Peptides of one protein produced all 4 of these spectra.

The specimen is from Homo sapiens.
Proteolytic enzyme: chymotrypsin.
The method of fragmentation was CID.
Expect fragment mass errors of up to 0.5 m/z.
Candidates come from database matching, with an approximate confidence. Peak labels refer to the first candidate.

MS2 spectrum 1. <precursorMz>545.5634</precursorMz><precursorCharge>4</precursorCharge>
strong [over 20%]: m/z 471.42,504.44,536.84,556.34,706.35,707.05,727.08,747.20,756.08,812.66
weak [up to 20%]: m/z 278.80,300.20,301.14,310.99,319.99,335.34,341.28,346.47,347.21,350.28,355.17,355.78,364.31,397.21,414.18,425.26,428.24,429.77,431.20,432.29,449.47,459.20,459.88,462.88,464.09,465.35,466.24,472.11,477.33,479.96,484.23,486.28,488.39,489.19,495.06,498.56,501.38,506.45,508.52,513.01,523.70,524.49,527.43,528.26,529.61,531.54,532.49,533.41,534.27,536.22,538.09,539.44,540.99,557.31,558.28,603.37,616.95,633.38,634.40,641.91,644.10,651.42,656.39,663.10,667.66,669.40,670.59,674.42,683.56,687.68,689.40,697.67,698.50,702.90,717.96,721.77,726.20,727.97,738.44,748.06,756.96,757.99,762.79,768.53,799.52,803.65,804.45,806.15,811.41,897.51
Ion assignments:
ion	m/z
y5	459.20
y6 +P	556.34
y6 2+	278.80
y7 +L	669.40
y8 +V	768.53
y9 +E	897.51
y15 2+	727.08
b6	656.39
b14 2+	706.35
b14 3+	471.42
b15 2+ +V	756.08
b15 3+	504.44
b16 2+ +L	812.66
b16-H2O 2+	803.65
y6 isotope	557.31
Match: QVRANSAGATRAVEVLPKAGAL (confidence 99%)

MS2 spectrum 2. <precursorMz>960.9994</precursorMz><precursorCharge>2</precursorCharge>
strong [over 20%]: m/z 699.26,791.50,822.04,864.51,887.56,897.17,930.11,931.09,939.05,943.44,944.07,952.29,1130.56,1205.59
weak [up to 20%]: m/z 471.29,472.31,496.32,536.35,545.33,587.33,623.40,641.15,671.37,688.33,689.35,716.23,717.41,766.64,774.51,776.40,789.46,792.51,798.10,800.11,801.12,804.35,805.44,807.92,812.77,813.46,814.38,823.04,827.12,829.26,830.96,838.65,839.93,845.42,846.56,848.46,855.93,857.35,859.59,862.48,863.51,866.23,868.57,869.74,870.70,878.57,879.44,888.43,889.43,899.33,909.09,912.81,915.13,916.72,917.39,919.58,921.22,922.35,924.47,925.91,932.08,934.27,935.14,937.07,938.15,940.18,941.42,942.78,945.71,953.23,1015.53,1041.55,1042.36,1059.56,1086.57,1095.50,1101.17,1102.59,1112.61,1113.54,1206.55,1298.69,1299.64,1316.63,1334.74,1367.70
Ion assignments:
ion	m/z
y4	536.35
y5 +S	623.40
y7 +PA	791.50
y8 +A	862.48
y12	1205.59
y13 +E	1334.74
y17 2+	868.57
y18 2+ +G	897.17
b6	587.33
b7 +E	716.23
b11	1059.56
b12 +A	1130.56
b14 +PA	1298.69
b17 2+ +STR	822.04
b18 2+ +L	878.57
y8-NH3	845.42
y13-H2O	1316.63
y16-H2O 2+	830.96
b7-NH3	699.26
b11-H2O	1041.55
b12-H2O	1112.61
b12-NH3	1113.54
b15-H2O	1367.70
a7	688.33
a12	1102.59
prec-H2O 2+	952.29
b7 isotope	717.41
y7 isotope	792.51
y8 isotope	863.51
b11-H2O isotope	1042.36
y12 isotope	1206.55
b14 isotope	1299.64
Match: KGGTSREGGQTAPASTRLF (confidence 99%)

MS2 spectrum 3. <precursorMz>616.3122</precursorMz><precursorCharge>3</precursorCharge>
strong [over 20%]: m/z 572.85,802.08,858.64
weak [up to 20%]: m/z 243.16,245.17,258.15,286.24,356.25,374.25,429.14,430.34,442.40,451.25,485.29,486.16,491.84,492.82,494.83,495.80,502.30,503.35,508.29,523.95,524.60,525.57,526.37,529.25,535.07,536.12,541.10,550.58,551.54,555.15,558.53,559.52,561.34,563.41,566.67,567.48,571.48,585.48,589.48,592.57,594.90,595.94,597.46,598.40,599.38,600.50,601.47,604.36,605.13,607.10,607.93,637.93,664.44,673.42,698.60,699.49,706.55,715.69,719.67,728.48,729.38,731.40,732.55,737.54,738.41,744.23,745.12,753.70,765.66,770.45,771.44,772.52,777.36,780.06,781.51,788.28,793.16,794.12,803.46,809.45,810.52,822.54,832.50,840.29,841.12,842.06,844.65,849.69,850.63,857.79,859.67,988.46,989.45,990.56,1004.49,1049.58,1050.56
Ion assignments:
ion	m/z
y2 +LL	245.17
y3 +E	374.25
y4 +Q	502.30
y7 +TGA	731.40
y16 2+	781.51
b8	788.28
b14 2+	673.42
b15 2+ +Q	737.54
b16 2+ +E	802.08
b17 2+ +L	858.64
y4-NH3	485.29
b17-H2O 2+	849.69
y7 isotope	732.55
Match: WVGTGASEAEKTGAQELL (confidence 99%)

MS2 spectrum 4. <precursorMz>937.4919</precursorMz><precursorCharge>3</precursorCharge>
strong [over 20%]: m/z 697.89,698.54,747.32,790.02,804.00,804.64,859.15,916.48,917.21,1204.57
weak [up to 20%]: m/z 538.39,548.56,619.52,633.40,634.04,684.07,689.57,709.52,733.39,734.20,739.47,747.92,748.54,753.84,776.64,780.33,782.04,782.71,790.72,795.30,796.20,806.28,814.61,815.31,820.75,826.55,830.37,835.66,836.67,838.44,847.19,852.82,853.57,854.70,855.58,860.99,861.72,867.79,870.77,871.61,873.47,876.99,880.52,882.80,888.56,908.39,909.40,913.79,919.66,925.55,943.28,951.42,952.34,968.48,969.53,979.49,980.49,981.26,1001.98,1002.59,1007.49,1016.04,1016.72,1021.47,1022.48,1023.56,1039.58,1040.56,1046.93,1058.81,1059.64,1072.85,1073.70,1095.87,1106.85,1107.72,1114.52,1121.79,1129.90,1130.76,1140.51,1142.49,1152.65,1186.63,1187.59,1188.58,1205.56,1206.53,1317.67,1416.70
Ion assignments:
ion	m/z
y7	780.33
y9 +GA	908.39
y10 +A	979.49
y12 +PK	1204.57
y13 +L	1317.67
y14 +V	1416.70
b9	838.44
b14 2+	697.89
b15 2+ +V	747.32
b16 2+ +L	804.00
b18 2+ +PK	916.48
b19 2+ +A	952.34
b21 2+ +GA	1016.04
b22 2+ +L	1072.85
b25 3+ +NSN	820.75
b27 3+ +DA	882.80
b23 2+ or y23 2+	1129.90
y9 isotope	909.40
y12 isotope	1205.56
Match: [Gln->pyro-Glu]-QVRANSAGATRAVEVLPKAGALNSNDAF (confidence 99%)

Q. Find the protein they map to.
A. Gelsolin (GSN, P06396).

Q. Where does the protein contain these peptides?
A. KGGTSREGGQTAPASTRLF (548-566), QVRANSAGATRAVEVLPKAGAL (567-588), QVRANSAGATRAVEVLPKAGALNSNDAF (567-594), WVGTGASEAEKTGAQELL (605-622).

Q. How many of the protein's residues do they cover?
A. 65 of its 782 residues (8%).